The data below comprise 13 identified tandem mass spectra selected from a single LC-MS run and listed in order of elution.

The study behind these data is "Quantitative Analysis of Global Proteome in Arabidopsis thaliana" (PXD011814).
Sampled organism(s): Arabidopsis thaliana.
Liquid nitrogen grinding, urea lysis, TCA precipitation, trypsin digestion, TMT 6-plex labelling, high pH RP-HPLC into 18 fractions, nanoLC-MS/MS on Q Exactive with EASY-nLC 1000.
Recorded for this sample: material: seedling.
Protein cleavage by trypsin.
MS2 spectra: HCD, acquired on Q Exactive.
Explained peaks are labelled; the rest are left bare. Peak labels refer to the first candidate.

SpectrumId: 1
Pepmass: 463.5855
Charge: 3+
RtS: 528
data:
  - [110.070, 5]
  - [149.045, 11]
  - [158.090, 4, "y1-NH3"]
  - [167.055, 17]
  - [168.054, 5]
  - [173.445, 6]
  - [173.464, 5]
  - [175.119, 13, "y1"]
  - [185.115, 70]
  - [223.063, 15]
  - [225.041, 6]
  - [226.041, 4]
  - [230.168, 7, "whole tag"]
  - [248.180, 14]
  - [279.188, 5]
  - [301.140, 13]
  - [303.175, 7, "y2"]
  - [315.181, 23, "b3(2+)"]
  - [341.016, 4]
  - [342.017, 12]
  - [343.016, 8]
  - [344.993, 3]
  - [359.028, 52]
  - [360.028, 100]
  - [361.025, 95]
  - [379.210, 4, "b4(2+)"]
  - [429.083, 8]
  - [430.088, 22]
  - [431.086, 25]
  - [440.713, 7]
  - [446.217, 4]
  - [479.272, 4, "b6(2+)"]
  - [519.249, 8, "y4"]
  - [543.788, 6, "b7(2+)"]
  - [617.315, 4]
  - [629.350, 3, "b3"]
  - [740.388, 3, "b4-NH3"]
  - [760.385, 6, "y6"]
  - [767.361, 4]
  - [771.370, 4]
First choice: [+229.1629]-RQDQISEQR
ID confidence: probable
Formula: C53[13C]4H98N19[15N]O20
Precursor mass error: -1.7 ppm
Cleavages seen: 6 of 8
Measured neutral mass: 1387.735 Da

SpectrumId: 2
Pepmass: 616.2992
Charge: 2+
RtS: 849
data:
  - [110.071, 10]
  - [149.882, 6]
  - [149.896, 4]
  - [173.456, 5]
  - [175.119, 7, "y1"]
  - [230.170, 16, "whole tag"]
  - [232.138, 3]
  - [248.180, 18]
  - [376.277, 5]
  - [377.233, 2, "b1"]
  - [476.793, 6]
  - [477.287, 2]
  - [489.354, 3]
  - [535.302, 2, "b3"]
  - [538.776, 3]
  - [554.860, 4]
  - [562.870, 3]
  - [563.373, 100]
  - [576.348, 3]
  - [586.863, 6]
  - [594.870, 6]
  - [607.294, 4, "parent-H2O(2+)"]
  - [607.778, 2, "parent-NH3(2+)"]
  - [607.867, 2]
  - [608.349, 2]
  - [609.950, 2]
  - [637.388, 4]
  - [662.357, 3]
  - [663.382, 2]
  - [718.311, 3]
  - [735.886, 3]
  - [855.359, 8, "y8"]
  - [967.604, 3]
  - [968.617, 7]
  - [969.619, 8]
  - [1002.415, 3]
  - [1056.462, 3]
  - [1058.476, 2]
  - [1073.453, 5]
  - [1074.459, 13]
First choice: [+229.1629]-FSASTC[+57.0215]SSR
ID confidence: probable
Formula: C47[13C]4H83N14[15N]O18S
Precursor mass error: -2.2 ppm
Cleavages seen: 3 of 8
Measured neutral mass: 1230.584 Da

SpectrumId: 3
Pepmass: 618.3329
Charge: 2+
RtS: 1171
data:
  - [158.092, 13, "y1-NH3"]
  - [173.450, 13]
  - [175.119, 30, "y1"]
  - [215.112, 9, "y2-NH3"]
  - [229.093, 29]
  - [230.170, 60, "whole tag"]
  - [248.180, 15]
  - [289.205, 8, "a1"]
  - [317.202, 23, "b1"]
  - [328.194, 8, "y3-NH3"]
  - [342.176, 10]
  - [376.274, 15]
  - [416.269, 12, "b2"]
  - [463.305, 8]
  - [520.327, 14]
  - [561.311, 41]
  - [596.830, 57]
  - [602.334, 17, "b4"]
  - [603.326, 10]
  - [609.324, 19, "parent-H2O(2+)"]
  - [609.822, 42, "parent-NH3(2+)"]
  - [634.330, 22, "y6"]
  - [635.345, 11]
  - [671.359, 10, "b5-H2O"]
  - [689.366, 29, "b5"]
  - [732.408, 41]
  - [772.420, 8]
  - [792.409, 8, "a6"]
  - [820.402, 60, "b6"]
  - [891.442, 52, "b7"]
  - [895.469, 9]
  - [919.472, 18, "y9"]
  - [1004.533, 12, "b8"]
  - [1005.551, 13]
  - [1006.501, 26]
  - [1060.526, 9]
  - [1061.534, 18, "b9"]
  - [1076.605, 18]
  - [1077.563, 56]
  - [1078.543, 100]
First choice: [+229.1629]-SVGESMALGR
ID confidence: confident
Formula: C48[13C]4H91N14[15N]O17S
Precursor mass error: -2.4 ppm
Cleavages seen: 8 of 9
Measured neutral mass: 1234.651 Da

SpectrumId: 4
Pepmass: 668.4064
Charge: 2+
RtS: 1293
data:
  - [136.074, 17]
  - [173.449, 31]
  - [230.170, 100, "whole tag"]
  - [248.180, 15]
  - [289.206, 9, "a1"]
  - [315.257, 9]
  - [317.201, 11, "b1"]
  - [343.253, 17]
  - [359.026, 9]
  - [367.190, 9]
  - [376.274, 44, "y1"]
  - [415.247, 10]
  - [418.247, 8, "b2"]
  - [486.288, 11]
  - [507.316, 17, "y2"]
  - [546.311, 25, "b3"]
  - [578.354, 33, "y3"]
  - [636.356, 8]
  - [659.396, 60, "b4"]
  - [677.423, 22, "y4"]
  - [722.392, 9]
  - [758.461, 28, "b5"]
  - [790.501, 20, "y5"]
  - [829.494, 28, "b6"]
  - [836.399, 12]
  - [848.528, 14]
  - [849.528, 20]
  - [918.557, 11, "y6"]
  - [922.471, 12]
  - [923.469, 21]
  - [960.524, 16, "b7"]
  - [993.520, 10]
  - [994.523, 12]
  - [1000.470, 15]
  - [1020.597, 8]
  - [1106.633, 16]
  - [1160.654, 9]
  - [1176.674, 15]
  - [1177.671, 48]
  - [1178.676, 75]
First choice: [+229.1629]-STQLVAMK[+229.1629]
ID confidence: confident
Formula: C53[13C]8H108N12[15N]2O16S
Precursor mass error: -1.1 ppm
Cleavages seen: 7 of 7
Measured neutral mass: 1334.798 Da

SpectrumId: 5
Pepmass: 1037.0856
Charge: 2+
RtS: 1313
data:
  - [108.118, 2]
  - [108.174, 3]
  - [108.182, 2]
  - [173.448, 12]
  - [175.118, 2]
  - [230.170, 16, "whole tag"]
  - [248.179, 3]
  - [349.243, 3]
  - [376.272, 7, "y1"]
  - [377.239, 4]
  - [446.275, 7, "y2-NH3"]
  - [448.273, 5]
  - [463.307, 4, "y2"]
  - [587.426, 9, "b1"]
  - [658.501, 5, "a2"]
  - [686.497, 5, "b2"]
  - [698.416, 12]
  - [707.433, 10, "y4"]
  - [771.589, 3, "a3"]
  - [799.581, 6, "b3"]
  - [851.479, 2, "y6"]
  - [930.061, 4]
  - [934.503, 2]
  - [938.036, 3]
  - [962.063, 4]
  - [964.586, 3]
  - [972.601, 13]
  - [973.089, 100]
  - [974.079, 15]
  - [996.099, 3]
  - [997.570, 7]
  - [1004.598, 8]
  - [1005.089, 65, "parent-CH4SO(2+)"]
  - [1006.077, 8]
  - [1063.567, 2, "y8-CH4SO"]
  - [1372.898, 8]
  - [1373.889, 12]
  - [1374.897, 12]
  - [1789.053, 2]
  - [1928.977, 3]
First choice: [+229.1629]-K[+229.1629]VLM[+15.9949]EM[+15.9949]GSPFSK[+229.1629]
ID confidence: probable
Formula: C84[13C]12H160N17[15N]3O25S2
Precursor mass error: -2.5 ppm
Cleavages seen: 7 of 11
Measured neutral mass: 2072.157 Da

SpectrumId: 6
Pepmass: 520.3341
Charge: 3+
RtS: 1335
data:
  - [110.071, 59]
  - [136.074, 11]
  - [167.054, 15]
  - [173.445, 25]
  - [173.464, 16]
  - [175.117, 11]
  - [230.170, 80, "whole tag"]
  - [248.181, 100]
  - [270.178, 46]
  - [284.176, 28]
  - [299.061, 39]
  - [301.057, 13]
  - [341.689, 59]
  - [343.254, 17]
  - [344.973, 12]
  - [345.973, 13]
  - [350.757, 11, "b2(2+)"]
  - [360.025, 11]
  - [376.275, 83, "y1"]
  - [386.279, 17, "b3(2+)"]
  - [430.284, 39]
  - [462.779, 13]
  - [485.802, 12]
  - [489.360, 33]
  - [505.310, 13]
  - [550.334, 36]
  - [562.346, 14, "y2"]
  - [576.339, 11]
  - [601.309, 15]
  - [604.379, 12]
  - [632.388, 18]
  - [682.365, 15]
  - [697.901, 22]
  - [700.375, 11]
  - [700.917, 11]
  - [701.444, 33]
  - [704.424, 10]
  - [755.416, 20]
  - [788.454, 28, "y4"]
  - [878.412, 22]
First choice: [+229.1629]-K[+229.1629]LAPEWK[+229.1629]
ID confidence: probable
Formula: C66[13C]12H126N13[15N]3O16
Precursor mass error: -3.0 ppm
Cleavages seen: 4 of 6
Measured neutral mass: 1557.980 Da

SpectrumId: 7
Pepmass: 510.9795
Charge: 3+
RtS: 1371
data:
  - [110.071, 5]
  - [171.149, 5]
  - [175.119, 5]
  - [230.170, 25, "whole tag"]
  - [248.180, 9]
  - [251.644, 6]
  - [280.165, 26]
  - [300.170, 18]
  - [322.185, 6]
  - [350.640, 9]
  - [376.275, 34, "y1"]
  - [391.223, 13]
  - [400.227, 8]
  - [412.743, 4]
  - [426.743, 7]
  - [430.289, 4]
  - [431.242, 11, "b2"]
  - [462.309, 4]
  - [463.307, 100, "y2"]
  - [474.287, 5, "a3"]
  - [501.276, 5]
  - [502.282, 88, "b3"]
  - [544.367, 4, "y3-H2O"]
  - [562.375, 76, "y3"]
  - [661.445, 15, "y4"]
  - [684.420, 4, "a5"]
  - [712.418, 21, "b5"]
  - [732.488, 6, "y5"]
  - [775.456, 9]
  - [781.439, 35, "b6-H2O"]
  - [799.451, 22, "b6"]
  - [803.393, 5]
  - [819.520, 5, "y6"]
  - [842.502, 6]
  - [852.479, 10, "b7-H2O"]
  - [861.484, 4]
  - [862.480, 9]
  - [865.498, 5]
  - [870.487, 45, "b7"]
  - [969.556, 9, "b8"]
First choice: [+229.1629]-NSAPLSAVVSK[+229.1629]
ID confidence: confident
Formula: C62[13C]8H121N15[15N]2O20
Precursor mass error: -1.1 ppm
Cleavages seen: 8 of 10
Measured neutral mass: 1529.917 Da

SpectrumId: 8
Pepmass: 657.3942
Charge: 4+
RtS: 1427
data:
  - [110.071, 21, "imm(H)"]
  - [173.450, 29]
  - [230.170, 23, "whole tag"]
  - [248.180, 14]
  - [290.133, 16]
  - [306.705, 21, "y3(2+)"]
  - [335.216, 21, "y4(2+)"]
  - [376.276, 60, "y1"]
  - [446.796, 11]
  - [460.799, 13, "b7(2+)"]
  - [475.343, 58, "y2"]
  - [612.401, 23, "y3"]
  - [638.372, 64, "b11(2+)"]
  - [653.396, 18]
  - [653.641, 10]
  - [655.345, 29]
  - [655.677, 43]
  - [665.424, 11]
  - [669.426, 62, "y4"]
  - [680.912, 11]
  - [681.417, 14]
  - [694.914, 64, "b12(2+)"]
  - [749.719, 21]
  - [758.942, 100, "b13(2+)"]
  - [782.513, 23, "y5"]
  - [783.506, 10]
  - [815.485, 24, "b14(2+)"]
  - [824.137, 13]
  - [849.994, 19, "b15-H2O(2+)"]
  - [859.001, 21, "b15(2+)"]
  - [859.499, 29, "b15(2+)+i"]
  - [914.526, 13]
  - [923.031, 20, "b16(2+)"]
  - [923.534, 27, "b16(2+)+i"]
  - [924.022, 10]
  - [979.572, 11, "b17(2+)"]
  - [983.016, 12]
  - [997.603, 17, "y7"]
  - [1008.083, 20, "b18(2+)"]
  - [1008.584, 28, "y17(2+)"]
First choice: [+229.1629]-AGRPIPVPNSGIQISQLGHVK[+229.1629]
ID confidence: confident
Formula: C112[13C]8H202N32[15N]2O31
Precursor mass error: -0.3 ppm
Cleavages seen: 12 of 20
Measured neutral mass: 2625.548 Da

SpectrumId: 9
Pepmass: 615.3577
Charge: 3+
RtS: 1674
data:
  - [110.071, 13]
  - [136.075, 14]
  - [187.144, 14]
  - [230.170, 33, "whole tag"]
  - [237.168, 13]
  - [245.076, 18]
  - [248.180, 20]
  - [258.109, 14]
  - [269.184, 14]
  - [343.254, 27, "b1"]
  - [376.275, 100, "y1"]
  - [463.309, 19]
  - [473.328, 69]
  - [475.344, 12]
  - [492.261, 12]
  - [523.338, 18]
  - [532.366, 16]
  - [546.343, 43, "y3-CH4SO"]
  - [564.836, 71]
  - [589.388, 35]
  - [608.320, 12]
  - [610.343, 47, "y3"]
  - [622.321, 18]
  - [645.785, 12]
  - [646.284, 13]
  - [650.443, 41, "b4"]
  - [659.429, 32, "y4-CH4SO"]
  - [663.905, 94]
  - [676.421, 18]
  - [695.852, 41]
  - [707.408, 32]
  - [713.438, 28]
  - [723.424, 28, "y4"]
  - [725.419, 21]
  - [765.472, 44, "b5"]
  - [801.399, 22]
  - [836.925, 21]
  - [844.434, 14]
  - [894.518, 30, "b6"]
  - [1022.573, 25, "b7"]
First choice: [+229.1629]-LPPIDEQVISM[+15.9949]K[+229.1629]
ID confidence: confident
Formula: C77[13C]8H144N16[15N]2O24S
Precursor mass error: -1.0 ppm
Cleavages seen: 8 of 11
Measured neutral mass: 1843.051 Da

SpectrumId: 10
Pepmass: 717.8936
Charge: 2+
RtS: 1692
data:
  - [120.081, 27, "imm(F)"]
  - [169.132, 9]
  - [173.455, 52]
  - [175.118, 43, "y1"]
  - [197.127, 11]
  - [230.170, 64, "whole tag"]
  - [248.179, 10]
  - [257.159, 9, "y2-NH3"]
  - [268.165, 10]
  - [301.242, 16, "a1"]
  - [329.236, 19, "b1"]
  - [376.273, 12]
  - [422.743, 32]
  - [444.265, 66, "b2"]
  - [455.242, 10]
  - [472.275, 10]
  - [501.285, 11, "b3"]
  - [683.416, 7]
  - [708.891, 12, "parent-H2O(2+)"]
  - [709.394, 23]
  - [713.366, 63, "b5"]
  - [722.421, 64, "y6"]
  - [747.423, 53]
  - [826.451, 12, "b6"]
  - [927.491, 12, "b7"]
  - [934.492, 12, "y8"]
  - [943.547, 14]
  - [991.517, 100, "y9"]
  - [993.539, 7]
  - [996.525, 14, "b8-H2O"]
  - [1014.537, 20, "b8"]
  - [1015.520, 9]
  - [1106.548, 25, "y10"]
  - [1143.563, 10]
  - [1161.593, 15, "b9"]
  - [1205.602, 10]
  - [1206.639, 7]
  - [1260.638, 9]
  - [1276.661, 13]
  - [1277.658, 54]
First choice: [+229.1629]-VDGPDLTSFVR
ID confidence: confident
Formula: C61[13C]4H104N15[15N]O20
Precursor mass error: +0.6 ppm
Cleavages seen: 9 of 10
Measured neutral mass: 1433.773 Da

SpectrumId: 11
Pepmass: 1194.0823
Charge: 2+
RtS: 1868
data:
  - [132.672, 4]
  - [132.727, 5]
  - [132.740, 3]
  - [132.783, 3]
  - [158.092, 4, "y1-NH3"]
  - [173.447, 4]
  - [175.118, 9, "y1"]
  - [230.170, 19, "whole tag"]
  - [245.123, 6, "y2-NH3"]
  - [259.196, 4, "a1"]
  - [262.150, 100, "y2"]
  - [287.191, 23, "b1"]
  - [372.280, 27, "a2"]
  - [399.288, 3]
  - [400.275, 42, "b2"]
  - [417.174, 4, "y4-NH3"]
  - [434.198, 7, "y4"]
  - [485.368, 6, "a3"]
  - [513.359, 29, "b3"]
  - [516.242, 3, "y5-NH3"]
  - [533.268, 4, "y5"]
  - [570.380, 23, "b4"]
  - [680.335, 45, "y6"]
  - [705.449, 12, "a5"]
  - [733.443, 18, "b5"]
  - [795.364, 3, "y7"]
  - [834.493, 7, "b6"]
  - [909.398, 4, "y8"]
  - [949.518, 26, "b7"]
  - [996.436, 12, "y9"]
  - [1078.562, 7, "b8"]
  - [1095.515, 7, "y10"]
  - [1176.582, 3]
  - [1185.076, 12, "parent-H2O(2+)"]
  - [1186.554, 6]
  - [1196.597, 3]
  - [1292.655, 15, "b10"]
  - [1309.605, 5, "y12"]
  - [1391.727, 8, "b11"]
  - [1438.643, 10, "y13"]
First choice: [+229.1629]-GILGYTDEDVVSNDFVGDSR
ID confidence: confident
Formula: C100[13C]4H160N25[15N]O38
Precursor mass error: +0.4 ppm
Cleavages seen: 17 of 19
Measured neutral mass: 2386.150 Da

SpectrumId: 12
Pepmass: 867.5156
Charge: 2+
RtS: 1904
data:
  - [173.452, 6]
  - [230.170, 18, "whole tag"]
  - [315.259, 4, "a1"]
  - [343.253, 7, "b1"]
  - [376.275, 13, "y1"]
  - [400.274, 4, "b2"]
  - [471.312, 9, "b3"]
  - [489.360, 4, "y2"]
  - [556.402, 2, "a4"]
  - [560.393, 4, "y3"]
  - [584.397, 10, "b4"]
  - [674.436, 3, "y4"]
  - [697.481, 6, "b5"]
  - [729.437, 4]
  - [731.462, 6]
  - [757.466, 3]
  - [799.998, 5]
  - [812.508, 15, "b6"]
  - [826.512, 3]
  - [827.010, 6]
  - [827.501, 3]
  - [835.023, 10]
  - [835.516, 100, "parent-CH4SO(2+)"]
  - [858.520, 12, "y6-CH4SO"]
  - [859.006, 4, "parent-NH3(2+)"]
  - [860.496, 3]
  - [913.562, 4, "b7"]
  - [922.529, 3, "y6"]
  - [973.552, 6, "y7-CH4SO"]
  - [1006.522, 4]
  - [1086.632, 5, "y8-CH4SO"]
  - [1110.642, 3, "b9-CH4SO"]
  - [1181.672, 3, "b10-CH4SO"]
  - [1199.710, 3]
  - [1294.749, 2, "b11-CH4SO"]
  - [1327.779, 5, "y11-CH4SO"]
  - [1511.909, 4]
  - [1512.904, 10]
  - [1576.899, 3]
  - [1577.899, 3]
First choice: [+229.1629]-LGALLDTM[+15.9949]NALK[+229.1629]
ID confidence: confident
Formula: C71[13C]8H138N16[15N]2O22S
Precursor mass error: +0.2 ppm
Cleavages seen: 11 of 11
Measured neutral mass: 1733.017 Da

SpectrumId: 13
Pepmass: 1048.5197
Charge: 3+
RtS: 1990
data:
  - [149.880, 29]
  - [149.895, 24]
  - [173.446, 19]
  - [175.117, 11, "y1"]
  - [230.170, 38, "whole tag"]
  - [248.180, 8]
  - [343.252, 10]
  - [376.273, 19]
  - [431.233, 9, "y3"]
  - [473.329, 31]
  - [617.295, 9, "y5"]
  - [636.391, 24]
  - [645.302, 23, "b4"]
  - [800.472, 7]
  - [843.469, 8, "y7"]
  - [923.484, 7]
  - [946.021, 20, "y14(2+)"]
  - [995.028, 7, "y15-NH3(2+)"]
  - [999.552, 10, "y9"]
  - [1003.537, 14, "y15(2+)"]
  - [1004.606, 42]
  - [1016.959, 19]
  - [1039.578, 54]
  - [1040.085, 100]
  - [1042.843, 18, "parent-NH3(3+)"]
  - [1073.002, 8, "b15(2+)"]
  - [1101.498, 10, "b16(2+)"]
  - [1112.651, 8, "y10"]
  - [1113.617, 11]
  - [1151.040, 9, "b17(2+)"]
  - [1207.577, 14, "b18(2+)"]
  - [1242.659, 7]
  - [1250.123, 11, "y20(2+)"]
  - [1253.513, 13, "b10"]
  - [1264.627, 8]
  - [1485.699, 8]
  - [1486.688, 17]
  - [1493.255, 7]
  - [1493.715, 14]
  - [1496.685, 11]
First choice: [+229.1629]-GNEDSSFGDDYEK[+229.1629]EIGVLLGEQQR
ID confidence: probable
Formula: C129[13C]8H213N33[15N]2O49
Precursor mass error: -2.8 ppm
Cleavages seen: 11 of 23
Measured neutral mass: 3142.537 Da